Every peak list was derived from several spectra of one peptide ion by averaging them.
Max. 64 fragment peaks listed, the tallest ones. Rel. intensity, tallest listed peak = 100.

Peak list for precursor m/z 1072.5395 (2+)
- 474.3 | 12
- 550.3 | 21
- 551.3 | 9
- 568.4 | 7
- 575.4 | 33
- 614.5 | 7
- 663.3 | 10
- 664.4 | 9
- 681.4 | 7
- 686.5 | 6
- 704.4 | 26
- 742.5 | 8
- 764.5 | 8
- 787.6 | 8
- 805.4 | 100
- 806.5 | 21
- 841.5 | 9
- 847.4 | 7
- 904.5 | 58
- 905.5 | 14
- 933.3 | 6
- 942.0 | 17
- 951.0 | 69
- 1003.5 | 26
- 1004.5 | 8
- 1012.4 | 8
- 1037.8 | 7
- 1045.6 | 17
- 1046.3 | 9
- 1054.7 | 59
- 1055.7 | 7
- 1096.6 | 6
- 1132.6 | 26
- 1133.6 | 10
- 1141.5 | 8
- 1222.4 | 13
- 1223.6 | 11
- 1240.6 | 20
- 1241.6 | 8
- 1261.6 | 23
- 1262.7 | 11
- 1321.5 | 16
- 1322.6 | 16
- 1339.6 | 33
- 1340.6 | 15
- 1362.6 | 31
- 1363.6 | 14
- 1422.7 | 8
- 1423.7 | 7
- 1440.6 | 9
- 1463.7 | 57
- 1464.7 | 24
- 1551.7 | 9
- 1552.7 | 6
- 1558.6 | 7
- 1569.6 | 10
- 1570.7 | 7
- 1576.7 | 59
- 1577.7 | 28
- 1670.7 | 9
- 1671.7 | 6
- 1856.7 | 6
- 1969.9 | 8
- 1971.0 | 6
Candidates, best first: {"ENPNILTTEEVVTETGELR": 0.99}
Modifications: none
Formula: C90H150N24O36
Theoretical neutral mass: 2143.0645 Da
Taxon: Schizosaccharomyces pombe
Order not fixed by the main ion series: E1-N2, P3-I5, G16-L18
Labelled peaks: 474.3 -> y4, 575.4 -> y5, 704.4 -> y6, 805.4 -> y7, 904.5 -> y8, 1003.5 -> y9, 1132.6 -> y10, 1261.6 -> y11, 1362.6 -> y12, 1463.7 -> y13, 1576.7 -> y14, 951.0 -> y17^2+, 568.4 -> b5, 681.4 -> b6, 1012.4 -> b9, 1141.5 -> b10, 1240.6 -> b11, 1339.6 -> b12, 1440.6 -> b13, 1670.7 -> b15, 1969.9 -> b18, 942.0 -> y17-18^2+, 550.3 -> b5-18, 663.3 -> b6-18, 764.5 -> b7-18, 1422.7 -> b13-18, 1551.7 -> b14-18, 806.5 -> y7 iso1, 905.5 -> y8 iso1, 1004.5 -> y9 iso1, 1133.6 -> y10 iso1, 1241.6 -> b11 iso1, 1262.7 -> y11 iso1, 1340.6 -> b12 iso1, 1363.6 -> y12 iso1, 1464.7 -> y13 iso1, 1577.7 -> y14 iso1, 1671.7 -> b15 iso1, 1971.0 -> b18 iso1

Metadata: The sample was taken from Schizosaccharomyces pombe. Peptides were fragmented with CID. Low-resolution MS/MS; allow 0.5 m/z on fragment masses.